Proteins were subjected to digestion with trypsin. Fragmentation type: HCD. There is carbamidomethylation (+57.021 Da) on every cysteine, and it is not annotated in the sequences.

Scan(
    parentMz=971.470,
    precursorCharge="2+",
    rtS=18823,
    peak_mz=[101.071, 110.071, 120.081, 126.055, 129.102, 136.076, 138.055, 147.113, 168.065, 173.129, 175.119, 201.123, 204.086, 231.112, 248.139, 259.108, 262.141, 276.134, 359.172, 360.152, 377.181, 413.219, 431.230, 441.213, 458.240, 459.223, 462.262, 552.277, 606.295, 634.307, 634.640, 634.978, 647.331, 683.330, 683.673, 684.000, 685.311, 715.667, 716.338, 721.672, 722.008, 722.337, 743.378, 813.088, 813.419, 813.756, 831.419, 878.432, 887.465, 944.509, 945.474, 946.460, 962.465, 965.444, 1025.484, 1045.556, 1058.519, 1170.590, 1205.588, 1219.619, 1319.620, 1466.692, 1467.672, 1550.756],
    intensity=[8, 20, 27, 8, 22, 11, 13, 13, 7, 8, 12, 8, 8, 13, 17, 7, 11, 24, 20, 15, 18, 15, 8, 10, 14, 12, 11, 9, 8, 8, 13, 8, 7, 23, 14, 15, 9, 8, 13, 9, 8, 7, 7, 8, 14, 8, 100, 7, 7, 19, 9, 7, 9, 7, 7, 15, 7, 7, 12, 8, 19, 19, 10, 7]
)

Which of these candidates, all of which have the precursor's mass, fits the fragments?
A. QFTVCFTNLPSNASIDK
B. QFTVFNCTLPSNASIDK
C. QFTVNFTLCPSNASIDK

B, peptide QFTVFNCTLPSNASIDK. The matched b and y ions number 9 for A, 12 for B and 9 for C.

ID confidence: 99%
Annotation:
| m/z | ion |
|---|---|
| 101.07 | a1 |
| 120.08 | imm F |
| 129.10 | y1-H2O |
| 147.11 | y1 |
| 173.13 | int. TV-CO |
| 201.12 | int. TV |
| 248.14 | a2 |
| 259.11 | b2-NH3 |
| 262.14 | y2 |
| 276.13 | b2 |
| 359.17 | b3-H2O |
| 360.15 | b3-NH3 |
| 377.18 | b3 |
| 458.24 | b4-H2O |
| 459.22 | b4-NH3 |
| 462.26 | y4 |
| 606.30 | b5-NH3 |
| 647.33 | y6 |
| 813.42 | y8-H2O |
| 831.42 | y8 |
| 944.51 | y9 |
| 962.47 | p-H2O^2 |
| 1045.56 | y10 |
| 1205.59 | y11 |
| 1319.62 | y12 |
| 1466.69 | y13 |